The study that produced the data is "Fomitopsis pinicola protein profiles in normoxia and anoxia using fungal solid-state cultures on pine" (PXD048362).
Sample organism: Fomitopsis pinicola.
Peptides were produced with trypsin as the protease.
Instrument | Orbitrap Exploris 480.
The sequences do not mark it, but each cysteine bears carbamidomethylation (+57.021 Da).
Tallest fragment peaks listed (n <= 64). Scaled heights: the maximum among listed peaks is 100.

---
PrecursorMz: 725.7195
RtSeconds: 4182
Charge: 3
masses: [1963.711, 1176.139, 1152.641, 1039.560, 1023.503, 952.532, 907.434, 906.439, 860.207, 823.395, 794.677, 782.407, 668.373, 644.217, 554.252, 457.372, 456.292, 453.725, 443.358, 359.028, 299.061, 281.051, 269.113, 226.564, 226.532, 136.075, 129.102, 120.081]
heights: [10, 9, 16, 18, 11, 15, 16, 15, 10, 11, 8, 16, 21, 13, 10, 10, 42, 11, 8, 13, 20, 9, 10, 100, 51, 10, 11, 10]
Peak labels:
456.292  y(4)
668.373  y(6) +PD
782.407  y(7) +N
952.532  y(9) +GI
1039.560  y(10) +S
1152.641  y(11) +I
823.395  b(7)
1023.503  b(9) +TV
906.439  b(8)-H2O
453.725  b(8)-H2O++
Sequence: HTIEEVNTVISGINPDPALR [strong]
Mods: none; Chemical formula: C94H155N27O32; Calculated mass: 2174.1331 Da; Mass error: +1.6 ppm; Matched intensity: 35%; Bonds covered: 7 of 19; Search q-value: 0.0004; Precursor neutral mass: 2174.137 Da; Order not fixed by the main ion series: H1-N7, T8-V9, G12-I13, P15-D16, P17-R20